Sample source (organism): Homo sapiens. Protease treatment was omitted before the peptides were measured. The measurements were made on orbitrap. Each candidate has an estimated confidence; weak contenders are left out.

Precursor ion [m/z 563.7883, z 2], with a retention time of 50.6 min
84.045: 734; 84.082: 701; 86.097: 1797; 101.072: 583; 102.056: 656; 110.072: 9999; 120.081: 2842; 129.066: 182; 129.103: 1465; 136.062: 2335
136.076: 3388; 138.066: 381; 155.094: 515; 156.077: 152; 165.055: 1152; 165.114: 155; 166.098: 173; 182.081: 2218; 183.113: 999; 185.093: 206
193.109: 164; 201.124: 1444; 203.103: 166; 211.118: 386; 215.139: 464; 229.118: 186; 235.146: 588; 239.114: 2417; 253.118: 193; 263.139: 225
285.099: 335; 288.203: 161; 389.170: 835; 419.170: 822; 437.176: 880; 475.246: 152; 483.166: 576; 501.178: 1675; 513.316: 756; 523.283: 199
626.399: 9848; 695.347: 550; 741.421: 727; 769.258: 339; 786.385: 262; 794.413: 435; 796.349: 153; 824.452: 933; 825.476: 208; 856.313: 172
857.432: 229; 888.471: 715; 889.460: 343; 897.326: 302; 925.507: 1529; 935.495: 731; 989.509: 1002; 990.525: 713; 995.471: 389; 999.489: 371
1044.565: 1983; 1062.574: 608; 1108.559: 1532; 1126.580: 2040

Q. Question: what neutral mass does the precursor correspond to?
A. First m/z − 1.00728, then × 2: 1125.562 Da.

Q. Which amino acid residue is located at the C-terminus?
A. Leucine or isoleucine (L/I).

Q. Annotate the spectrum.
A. 288.203 is y2 +RL, 626.399 is y5 +PQL, 741.421 is y6 +D, 888.471 is y7 +M(ox), 989.509 is y8 +T, 239.114 is b2 +HT, 501.178 is b4 +M(ox)D, 995.471 is b8, 925.507 is y8-CH4SO, 437.176 is b4-CH4SO, 483.166 is b4-H2O, 211.118 is a2, 84.045 is immonium Q-NH3, 86.097 is immonium L/I, 101.072 is immonium Q, 110.072 is immonium H

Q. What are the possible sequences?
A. HTM(ox)DPQLRL [secure, 99%]

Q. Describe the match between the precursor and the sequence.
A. Taking 563.7873 as the calculated m/z, the error equals +1.7 ppm.

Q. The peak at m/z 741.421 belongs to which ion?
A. m/z 741.421 = y6; the last 6 residues (DPQLRL), charge 1+.